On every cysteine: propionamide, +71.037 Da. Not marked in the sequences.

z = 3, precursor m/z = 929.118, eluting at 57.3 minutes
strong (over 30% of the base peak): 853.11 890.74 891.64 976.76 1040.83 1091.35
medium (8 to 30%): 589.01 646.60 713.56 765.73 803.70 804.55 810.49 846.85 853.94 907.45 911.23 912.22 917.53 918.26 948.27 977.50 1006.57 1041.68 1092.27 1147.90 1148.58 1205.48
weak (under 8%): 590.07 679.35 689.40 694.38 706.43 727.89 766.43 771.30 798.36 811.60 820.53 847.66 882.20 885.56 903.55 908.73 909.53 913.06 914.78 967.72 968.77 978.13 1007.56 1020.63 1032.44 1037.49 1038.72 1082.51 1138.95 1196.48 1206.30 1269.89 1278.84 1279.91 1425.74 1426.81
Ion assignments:
820.53	y7
907.45	y8
1020.63	y9
589.01	y10²⁺
646.60	y11²⁺
890.74	y16²⁺
948.27	y17²⁺
976.76	y18²⁺
1040.83	y19²⁺
1091.35	y20²⁺
1147.90	y21²⁺
765.73	y21³⁺
1205.48	y22²⁺
1278.84	y23²⁺
853.11	y23³⁺
706.43	b6
1006.57	b9
1007.56	b9 13C
Best match: NDFDLTKGDGTSNEDRISVFNSVVR (99%)
Elemental formula: C117H185N35O44
Calculated monoisotopic mass: 2784.3315 Da
Share of listed intensity explained: 58%
Cleavages seen: 13 of 24
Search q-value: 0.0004
Precursor neutral mass: 2784.332 Da

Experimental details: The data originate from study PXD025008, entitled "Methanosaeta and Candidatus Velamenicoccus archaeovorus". Sample conditions: run type: fraction series; organism: Methanosaeta and Candidatus Velamenicoccus archaeovorus (enrichment culture); material: cells; medium: methanogenic medium with limonene as carbon source; extract: 10 000 S pellet (10kS cells); fraction: gel slice 02. Protein cleavage by trypsin. Instrument used: LTQ Orbitrap Velos. Fragmentation used: CID. Fragment m/z values are accurate only to about 0.5.